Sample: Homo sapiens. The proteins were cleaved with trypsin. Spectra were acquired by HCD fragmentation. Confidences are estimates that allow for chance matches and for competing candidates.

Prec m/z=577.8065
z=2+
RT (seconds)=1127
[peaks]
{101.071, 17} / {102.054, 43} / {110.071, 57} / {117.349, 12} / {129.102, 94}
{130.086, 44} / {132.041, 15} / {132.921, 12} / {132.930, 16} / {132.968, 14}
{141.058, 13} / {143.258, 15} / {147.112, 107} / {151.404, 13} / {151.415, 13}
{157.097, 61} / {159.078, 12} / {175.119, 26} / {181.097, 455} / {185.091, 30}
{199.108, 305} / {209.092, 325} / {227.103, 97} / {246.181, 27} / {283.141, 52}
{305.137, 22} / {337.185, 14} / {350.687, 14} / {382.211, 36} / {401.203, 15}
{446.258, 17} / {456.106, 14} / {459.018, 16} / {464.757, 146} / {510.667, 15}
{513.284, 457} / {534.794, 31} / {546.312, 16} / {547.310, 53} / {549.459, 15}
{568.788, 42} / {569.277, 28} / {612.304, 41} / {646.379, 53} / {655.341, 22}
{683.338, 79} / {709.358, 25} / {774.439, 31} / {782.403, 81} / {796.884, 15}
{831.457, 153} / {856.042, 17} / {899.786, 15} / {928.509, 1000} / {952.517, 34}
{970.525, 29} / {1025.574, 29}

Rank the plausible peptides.
[+42.0106]-SPPGQVTEAVK
ID confidence: 99%

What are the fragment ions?
ion	m/z
Q immonium	101.071
a1	102.054
y1-18	129.102
y1-17	130.086
y1	147.112
a2	199.108
b2-18	209.092
b2	227.103
y2	246.181
int. PGQ	283.141
int. PGQV	382.211
int. VTEA	401.203
y4	446.258
y9^2	464.757
y10^2	513.284
y5	547.310
y6	646.379
b7	709.358
y7	774.439
y8	831.457
y9	928.509
y10	1025.574

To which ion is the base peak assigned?
The signal at m/z 928.509 is annotated y9: the last 9 residues (PGQVTEAVK), charge 1+.